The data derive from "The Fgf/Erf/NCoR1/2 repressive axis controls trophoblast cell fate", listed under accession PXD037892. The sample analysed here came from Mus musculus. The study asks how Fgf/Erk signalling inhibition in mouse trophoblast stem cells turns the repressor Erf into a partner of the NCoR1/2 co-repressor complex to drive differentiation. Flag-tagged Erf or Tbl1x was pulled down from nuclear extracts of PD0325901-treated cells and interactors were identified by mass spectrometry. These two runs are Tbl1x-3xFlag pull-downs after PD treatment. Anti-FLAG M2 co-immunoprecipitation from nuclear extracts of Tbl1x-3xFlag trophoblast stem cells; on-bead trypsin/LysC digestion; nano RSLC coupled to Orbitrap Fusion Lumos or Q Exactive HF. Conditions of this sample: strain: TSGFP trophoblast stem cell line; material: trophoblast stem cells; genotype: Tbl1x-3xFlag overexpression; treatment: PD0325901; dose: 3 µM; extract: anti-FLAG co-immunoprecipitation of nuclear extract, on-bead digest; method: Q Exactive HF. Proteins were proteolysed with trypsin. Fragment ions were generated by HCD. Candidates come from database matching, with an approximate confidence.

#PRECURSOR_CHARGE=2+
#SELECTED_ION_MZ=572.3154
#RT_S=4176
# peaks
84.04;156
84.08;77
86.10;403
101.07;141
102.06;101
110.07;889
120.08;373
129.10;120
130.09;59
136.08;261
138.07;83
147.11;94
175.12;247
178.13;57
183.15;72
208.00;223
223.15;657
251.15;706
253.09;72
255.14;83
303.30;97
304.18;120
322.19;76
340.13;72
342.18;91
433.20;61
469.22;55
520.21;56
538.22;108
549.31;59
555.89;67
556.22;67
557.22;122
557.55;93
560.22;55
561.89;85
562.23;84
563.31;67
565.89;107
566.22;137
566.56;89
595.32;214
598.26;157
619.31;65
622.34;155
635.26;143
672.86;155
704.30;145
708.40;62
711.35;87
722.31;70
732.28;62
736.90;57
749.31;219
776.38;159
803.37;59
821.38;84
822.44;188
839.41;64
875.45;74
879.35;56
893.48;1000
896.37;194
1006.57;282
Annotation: 86.10 = immonium L/I | 110.07 = immonium H | 136.08 = immonium Y | 175.12 = y1 | 223.15 = a2 | 251.15 = b2 | 304.18 = b3-H2O | 322.19 = b3 | 549.31 = b5 | 563.31 = precursor-H2O²⁺ | 595.32 = y5 | 708.40 = y6 | 822.44 = y7 | 893.48 = y8 | 1006.57 = y9
Ranked matches:
1) HLANIGLSYR, 99%
Mods: none
Elemental formula: C51H82N16O14
Calculated monoisotopic mass: 1142.6196 Da
Backbone bonds with an ion: 6 of 9
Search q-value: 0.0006
Precursor neutral mass: 1142.616 Da
Likely co-fragmented peptide: DHSPTPSVFNSDEER, charge 3, m/z 572.92; its peaks: 253.09 = b2 | 340.13 = b3 | 433.20 = y3 | 538.22 = b5 | 635.26 = y5 | 722.31 = b7 | 749.31 = y6 | 821.38 = b8 | 896.37 = y7